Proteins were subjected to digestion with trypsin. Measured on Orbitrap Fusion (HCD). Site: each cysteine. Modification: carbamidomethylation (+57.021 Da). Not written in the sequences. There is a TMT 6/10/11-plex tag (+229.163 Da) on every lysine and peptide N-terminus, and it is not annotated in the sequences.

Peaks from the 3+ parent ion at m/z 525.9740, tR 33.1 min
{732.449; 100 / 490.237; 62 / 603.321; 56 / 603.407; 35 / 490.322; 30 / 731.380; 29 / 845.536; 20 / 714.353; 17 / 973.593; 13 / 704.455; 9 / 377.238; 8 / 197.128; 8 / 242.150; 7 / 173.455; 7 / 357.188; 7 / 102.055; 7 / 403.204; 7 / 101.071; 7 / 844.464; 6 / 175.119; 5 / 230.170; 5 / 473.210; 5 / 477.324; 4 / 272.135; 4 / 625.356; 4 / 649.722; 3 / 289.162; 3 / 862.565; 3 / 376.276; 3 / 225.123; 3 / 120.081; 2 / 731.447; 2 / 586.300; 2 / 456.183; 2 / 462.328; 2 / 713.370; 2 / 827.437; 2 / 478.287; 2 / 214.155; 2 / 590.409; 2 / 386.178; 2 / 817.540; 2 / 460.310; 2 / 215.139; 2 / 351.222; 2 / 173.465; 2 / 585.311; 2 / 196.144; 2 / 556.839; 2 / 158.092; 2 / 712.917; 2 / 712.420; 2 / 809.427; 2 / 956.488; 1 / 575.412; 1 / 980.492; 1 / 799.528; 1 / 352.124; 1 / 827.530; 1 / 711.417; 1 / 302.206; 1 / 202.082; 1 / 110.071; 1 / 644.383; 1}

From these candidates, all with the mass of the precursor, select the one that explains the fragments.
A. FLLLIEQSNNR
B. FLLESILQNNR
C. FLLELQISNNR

Choose C, FLLELQISNNR. Matched fragment ions of the b and y series: 7 for A, 8 for B and 13 for C.

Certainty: very strong
Annotation: y1 +R (175.119); y2 +N (289.162); y3 +N (403.204); y4 +S (490.237); y5 +I (603.321); y6 +Q (731.380); y7 +L (844.464); b1 +F (377.238); b2 +L (490.322); b3 +L (603.407); b4 +E (732.449); b5 +L (845.536); b6 +Q (973.593); y1-NH3 (158.092); y2-NH3 (272.135); y3-NH3 (386.178); y4-NH3 (473.210); y5-H2O (585.311); y5-NH3 (586.300); y6-H2O (713.370); y6-NH3 (714.353); y6-H2O^2 (357.188); y7-NH3 (827.437); y8-NH3 (956.488); b5-H2O (827.530); a2 (462.328); a3 (575.412); a4 (704.455); a5 (817.540); internal SN (202.082); internal LQ-CO (214.155); internal LQ (242.150); imm(Q) (101.071); imm(E) (102.055); imm(F) (120.081); cleaved tag (230.170)